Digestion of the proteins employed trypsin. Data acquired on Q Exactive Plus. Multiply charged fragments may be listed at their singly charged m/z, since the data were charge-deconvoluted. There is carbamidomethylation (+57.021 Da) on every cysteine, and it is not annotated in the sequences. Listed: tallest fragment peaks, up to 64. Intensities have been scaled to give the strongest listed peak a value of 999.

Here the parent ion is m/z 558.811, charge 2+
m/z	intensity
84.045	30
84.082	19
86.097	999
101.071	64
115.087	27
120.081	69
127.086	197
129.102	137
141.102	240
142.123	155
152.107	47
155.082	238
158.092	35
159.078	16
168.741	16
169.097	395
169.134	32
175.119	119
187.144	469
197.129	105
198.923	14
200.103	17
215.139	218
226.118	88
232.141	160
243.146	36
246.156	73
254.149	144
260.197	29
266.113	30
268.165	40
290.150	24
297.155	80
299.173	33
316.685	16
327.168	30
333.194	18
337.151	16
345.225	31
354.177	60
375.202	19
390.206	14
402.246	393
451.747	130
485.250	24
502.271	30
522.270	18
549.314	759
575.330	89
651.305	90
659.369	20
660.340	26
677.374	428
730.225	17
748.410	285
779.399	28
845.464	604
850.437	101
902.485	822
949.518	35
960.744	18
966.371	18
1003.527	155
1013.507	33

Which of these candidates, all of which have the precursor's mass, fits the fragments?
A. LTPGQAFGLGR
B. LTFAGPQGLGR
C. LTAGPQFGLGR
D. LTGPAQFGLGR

Answer D: LTGPAQFGLGR.

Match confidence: very strong, 99%
Peaks accounted for:
m/z 84.045: Q-NH3 immonium
m/z 86.097: L/I immonium
m/z 101.071: Q immonium
m/z 120.081: F immonium
m/z 127.086: internal GP-CO
m/z 141.102: internal PA-CO
m/z 155.082: internal GP
m/z 158.092: y1-NH3+
m/z 159.078: internal TG
m/z 169.097: internal PA
m/z 175.119: y1+
m/z 187.144: a2+
m/z 197.129: b2-H2O+
m/z 200.103: internal AQ
m/z 215.139: b2+
m/z 226.118: internal GPA
m/z 232.141: y2+
m/z 254.149: b3-H2O+
m/z 297.155: internal PAQ
m/z 327.168: internal TGPA
m/z 345.225: y3+
m/z 354.177: internal GPAQ
m/z 375.202: internal FGLG
m/z 402.246: y4+
m/z 451.747: y9++
m/z 502.271: y10++
m/z 549.314: y5+
m/z 660.340: y6-NH3+
m/z 677.374: y6+
m/z 748.410: y7+
m/z 845.464: y8+
m/z 902.485: y9+
m/z 1003.527: y10+